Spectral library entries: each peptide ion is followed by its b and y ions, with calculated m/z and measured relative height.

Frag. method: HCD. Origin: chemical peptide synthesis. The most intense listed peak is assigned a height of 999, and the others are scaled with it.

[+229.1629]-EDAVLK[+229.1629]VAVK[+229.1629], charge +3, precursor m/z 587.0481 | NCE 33
359.213 : 210 "b1"
376.276 : 450 "y1"
474.240 : 629 "b2"
475.344 : 250 "y2"
501.857 : 220 "y5^2+"
545.277 : 120 "b3"
546.381 : 450 "y3"
557.847 : 779 "b6^2+"
558.399 : 240 "y6^2+"
607.381 : 679 "b7^2+"
642.900 : 470 "b8^2+"
643.452 : 999 "y8^2+"
644.345 : 210 "b4"
645.450 : 280 "y4"
692.434 : 350 "b9^2+"
700.966 : 390 "y9^2+"
757.429 : 100 "b5"

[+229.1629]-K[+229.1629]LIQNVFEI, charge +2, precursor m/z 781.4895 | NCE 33
261.145 : 20 "y2"
408.213 : 30 "y3"
471.331 : 170 "b4^2+"
528.352 : 819 "b5^2+"
577.887 : 999 "b6^2+"
587.428 : 50 "b1"
651.421 : 539 "b7^2+"
700.512 : 50 "b2"
715.942 : 609 "b8^2+"
813.596 : 70 "b3"
941.655 : 40 "b4"
1055.698 : 70 "b5"
1154.766 : 60 "b6"
1301.835 : 20 "b7"

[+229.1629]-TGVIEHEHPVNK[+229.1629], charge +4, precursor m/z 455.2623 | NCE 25
343.724 : 569 "y4^2+"
363.872 : 89 "y7^3+"
376.276 : 215 "y1"
378.203 : 38 "b8^3+"
388.239 : 126 "b2"
406.886 : 25 "y8^3+"
410.554 : 63 "b9^3+"
412.253 : 38 "y5^2+"
433.750 : 51 "b6^2+"
443.577 : 215 "b10^3+"
444.580 : 101 "y9^3+"
476.774 : 63 "y6^2+"
481.591 : 76 "b11^3+"
487.308 : 480 "b3"
490.319 : 999 "y2"
498.272 : 202 "b7^2+"
545.304 : 329 "y7^2+"
566.801 : 999 "b8^2+"
589.387 : 101 "y3"
600.392 : 164 "b4"
609.825 : 329 "y8^2+"
666.367 : 101 "y9^2+"
686.440 : 152 "y4"
729.434 : 139 "b5"
995.536 : 101 "b7"

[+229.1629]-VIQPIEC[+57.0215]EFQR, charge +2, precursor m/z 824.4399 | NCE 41
175.119 : 390 "y1"
303.178 : 70 "y2"
329.239 : 999 "b1"
442.323 : 480 "b2"
450.246 : 250 "y3"
570.381 : 669 "b3"
579.289 : 60 "y4"
667.434 : 40 "b4"
739.319 : 260 "y5"
780.518 : 90 "b5"
868.362 : 80 "y6"
909.561 : 90 "b6"
981.446 : 50 "y7"
1069.591 : 30 "b7"
1078.499 : 360 "y8"
1198.634 : 30 "b8"
1206.557 : 70 "y9"
1319.641 : 180 "y10"